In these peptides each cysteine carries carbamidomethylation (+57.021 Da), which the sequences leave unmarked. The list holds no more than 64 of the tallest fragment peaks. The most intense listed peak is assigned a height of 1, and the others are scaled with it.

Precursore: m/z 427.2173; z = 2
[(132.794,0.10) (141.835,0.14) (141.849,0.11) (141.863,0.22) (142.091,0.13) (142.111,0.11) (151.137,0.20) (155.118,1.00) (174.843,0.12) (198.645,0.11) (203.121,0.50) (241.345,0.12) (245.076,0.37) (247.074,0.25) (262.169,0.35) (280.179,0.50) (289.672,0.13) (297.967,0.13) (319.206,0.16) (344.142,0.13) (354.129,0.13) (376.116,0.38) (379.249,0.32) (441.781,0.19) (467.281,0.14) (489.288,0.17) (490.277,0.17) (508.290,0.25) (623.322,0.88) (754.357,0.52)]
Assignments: y1 151.137; a2 203.121; int. DE 245.076; int. MD 247.074; y2-H2O 262.169; y2 280.179; int. DEV 344.142; int. MDE 376.116; y3 379.249; y4-H2O 490.277; y4 508.290; y5 623.322; y6 754.357
Candidate peptides: {"VMDEVEK[Label:2H(4)]": "99%"}
Modifications: a SILAC label on K7; Molecular formula: C35H56[2H]4N8O14S; Monoisotopic mass: 852.4201 Da; Precursor error: -0.0 ppm; Explained intensity: 60%; Cleavages seen: 6 of 6; Source protein: Putative RNA-binding protein Luc7-like 2 (LUC7L2, Q9Y383); Organism: Homo sapiens; Order not shown by the fragments: none

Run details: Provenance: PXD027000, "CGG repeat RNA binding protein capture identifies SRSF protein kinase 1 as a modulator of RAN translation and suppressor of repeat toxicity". This one is from Homo sapiens. The sample: strain: HEK293T; material: cells; extract: FLAG pull-down of PP7-tagged RNA. The protease here was trypsin. Fragment spectra were generated by HCD and measured on Orbitrap Fusion.